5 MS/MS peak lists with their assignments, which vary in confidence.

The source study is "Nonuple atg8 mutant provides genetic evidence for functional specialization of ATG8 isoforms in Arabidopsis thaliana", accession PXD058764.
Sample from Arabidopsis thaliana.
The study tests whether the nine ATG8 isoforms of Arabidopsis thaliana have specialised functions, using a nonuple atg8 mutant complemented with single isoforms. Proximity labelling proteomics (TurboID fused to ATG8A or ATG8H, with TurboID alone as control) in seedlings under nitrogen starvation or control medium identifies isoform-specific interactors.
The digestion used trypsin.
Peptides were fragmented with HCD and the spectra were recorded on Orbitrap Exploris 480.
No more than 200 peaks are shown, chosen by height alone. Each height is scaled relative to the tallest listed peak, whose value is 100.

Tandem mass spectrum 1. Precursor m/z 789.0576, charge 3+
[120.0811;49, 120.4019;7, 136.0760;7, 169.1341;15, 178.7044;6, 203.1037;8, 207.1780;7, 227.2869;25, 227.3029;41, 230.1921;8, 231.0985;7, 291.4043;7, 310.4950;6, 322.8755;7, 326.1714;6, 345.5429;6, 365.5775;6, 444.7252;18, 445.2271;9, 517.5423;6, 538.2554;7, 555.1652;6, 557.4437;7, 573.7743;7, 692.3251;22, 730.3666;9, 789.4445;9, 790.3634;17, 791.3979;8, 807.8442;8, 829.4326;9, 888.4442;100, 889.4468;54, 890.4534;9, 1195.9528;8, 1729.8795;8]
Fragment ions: 692.33 -> y6, 791.40 -> y7, 888.44 -> y8, 444.73 -> y8(2+), 231.10 -> b2, 730.37 -> b7, 829.43 -> b8, 203.10 -> a2, 326.17 -> internal PVE, 120.08 -> imm F, 445.23 -> y8(2+) isotope, 889.45 -> y8 isotope, 890.45 -> y8 2nd isotope
Suggested sequence: TEGDTIIVMDAFALPVEGTETR, 0.90

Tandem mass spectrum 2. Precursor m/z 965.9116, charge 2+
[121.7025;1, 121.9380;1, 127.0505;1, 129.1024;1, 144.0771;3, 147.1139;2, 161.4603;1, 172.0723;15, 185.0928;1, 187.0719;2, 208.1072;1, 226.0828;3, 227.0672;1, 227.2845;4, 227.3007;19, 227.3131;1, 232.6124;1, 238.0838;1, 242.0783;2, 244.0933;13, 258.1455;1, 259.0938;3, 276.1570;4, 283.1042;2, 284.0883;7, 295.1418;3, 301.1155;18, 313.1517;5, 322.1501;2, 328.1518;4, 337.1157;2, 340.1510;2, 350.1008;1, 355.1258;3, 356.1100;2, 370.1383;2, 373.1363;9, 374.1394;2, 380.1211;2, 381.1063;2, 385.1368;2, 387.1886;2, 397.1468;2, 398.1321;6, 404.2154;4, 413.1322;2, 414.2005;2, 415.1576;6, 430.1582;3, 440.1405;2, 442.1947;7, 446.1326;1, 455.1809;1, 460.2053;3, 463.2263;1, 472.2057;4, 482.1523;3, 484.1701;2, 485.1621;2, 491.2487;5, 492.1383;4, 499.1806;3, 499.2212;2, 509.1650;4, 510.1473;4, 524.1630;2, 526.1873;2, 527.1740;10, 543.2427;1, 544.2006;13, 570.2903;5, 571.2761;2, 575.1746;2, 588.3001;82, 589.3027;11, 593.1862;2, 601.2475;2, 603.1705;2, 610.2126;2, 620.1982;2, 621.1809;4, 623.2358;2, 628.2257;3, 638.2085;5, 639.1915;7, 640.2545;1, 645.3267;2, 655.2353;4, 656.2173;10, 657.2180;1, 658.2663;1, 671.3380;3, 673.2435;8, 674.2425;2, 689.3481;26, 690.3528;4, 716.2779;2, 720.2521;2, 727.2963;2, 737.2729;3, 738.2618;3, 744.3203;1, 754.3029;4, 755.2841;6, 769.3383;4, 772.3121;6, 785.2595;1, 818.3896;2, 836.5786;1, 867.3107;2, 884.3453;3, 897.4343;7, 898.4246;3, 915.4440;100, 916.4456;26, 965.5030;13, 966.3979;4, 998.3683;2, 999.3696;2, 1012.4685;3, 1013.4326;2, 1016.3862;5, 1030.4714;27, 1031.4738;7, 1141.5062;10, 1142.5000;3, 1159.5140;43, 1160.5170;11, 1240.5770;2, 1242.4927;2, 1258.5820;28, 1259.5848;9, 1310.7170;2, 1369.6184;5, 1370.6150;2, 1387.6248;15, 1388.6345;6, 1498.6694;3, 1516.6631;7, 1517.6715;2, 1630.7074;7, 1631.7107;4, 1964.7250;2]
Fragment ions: 147.11 -> y1, 276.16 -> y2, 404.22 -> y3, 491.25 -> y4, 588.30 -> y5, 689.35 -> y6, 818.39 -> y7, 915.44 -> y8, 1030.47 -> y9, 1159.51 -> y10, 1258.58 -> y11, 1387.62 -> y12, 1516.66 -> y13, 1630.71 -> y14, 172.07 -> b2, 301.12 -> b3, 415.16 -> b4, 544.20 -> b5, 673.24 -> b6, 772.31 -> b7, 1016.39 -> b9, 129.10 -> y1-H2O, 258.15 -> y2-H2O, 387.19 -> y3-NH3, 570.29 -> y5-H2O, 571.28 -> y5-NH3, 671.34 -> y6-H2O, 897.43 -> y8-H2O, 898.42 -> y8-NH3, 1012.47 -> y9-H2O, 1141.51 -> y10-H2O, 1240.58 -> y11-H2O, 1369.62 -> y12-H2O, 1498.67 -> y13-H2O, 283.10 -> b3-H2O, 284.09 -> b3-NH3, 397.15 -> b4-H2O, 398.13 -> b4-NH3, 526.19 -> b5-H2O, 527.17 -> b5-NH3, 655.24 -> b6-H2O, 656.22 -> b6-NH3, 754.30 -> b7-H2O, 755.28 -> b7-NH3, 998.37 -> b9-H2O, 144.08 -> a2, 744.32 -> a7, 185.09 -> internal PS, 187.07 -> internal GE, 226.08 -> internal EN-H2O, 244.09 -> internal EN, 259.09 -> internal EE, 295.14 -> internal PSQ-H2O, 313.15 -> internal PSQ, 328.15 -> internal PET, 355.13 -> internal ENE-H2O, 373.14 -> internal ENE, 414.20 -> internal TPSQ, 430.16 -> internal GENE, 442.19 -> internal PSQE, 472.21 -> internal NEEV, 374.14 -> internal ENE isotope, 589.30 -> y5 isotope, 657.22 -> b6-NH3 isotope, 674.24 -> b6 isotope, 690.35 -> y6 isotope, 916.45 -> y8 isotope, 999.37 -> b9-H2O isotope, 1031.47 -> y9 isotope, 1142.50 -> y10-H2O isotope, 1160.52 -> y10 isotope, 1259.58 -> y11 isotope, 1370.62 -> y12-H2O isotope, 1388.63 -> y12 isotope, 1517.67 -> y13 isotope, 1631.71 -> y14 isotope
Suggested sequence: NGENEEVEDPETPSQEK, 0.99

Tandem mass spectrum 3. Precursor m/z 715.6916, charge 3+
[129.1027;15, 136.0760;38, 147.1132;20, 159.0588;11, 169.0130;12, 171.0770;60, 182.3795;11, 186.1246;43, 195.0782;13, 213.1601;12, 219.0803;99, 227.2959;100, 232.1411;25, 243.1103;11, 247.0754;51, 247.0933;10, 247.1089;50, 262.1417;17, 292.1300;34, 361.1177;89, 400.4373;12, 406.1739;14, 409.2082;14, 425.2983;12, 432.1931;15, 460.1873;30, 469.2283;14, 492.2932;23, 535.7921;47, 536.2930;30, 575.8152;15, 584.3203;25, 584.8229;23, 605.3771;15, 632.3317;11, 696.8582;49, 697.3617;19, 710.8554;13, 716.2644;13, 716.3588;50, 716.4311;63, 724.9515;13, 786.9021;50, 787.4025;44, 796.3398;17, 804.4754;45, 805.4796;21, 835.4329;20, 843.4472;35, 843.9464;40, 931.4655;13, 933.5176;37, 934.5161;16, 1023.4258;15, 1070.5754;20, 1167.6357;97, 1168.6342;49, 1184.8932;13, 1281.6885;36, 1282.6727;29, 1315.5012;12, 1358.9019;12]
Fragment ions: 232.14 -> y2, 492.29 -> y4, 605.38 -> y5, 804.48 -> y7, 933.52 -> y8, 1070.58 -> y9, 535.79 -> y9(2+), 1167.64 -> y10, 584.32 -> y10(2+), 1281.69 -> y11, 786.90 -> y13(2+), 843.45 -> y14(2+), 247.08 -> b2, 361.12 -> b3, 460.19 -> b4, 632.33 -> y11-H2O(2+), 696.86 -> y12-NH3(2+), 219.08 -> a2, 432.19 -> a4, 213.16 -> internal VL, 243.11 -> internal QN, 292.13 -> internal YQ, 406.17 -> internal YQN, 136.08 -> imm Y, 536.29 -> y9(2+) isotope, 584.82 -> y10(2+) isotope, 697.36 -> y12-NH3(2+) isotope, 787.40 -> y13(2+) isotope, 805.48 -> y7 isotope, 843.95 -> y14(2+) isotope, 934.52 -> y8 isotope, 1168.63 -> y10 isotope
Suggested sequence: DMNVLYQNPHEAQLLFGR, 0.99

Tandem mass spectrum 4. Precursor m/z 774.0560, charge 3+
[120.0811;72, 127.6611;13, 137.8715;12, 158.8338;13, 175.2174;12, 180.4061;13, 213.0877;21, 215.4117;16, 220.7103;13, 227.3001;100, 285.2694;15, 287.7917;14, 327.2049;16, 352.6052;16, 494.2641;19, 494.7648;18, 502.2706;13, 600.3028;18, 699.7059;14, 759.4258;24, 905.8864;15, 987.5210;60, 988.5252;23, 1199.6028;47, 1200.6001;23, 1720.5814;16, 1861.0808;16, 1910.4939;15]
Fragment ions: 759.43 -> y7, 987.52 -> y9, 494.26 -> y9(2+), 1199.60 -> y11, 600.30 -> y11(2+), 502.27 -> internal PSGLF, 120.08 -> imm F, 494.76 -> y9(2+) isotope, 988.53 -> y9 isotope, 1200.60 -> y11 isotope
Suggested sequence: FTAQATPSGLFPDPMAADELLK, 0.60

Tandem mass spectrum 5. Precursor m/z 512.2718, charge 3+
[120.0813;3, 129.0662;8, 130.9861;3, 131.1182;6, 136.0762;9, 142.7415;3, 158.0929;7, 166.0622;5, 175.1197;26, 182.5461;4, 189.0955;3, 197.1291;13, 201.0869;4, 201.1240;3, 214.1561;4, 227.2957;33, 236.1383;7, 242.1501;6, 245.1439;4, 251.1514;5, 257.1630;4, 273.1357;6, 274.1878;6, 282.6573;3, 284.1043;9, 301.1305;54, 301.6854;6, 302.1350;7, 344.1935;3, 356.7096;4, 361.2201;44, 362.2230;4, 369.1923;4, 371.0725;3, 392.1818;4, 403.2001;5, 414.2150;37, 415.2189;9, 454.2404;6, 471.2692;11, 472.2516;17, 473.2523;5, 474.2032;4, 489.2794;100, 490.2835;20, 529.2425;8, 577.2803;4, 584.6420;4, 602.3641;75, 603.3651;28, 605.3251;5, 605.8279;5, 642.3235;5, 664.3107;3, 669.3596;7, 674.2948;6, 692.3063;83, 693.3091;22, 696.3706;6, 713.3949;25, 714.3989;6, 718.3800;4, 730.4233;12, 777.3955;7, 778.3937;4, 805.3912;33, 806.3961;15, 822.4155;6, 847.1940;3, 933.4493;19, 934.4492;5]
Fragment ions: 175.12 -> y1, 274.19 -> y2, 361.22 -> y3, 489.28 -> y4, 245.14 -> y4(2+), 602.36 -> y5, 301.69 -> y5(2+), 730.42 -> y6, 301.13 -> b2, 414.22 -> b3, 577.28 -> b4, 692.31 -> b5, 805.39 -> b6, 403.20 -> b6(2+), 933.45 -> b7, 158.09 -> y1-NH3, 257.16 -> y2-NH3, 344.19 -> y3-NH3, 471.27 -> y4-H2O, 472.25 -> y4-NH3, 236.14 -> y4-H2O(2+), 713.39 -> y6-NH3, 356.71 -> y6-H2O(2+), 674.29 -> b5-H2O, 273.14 -> a2, 664.31 -> a5, 777.40 -> a6, 214.16 -> internal LQ-CO, 242.15 -> internal LQ, 251.15 -> internal HI, 392.18 -> internal IYD, 529.24 -> internal HIYD, 136.08 -> imm Y, 302.14 -> b2 isotope, 362.22 -> y3 isotope, 415.22 -> b3 isotope, 473.25 -> y4-NH3 isotope, 490.28 -> y4 isotope, 603.37 -> y5 isotope, 693.31 -> b5 isotope, 714.40 -> y6-NH3 isotope, 778.39 -> a6 isotope, 806.40 -> b6 isotope, 934.45 -> b7 isotope
Suggested sequence: YHIYDLQIQSVR, 0.99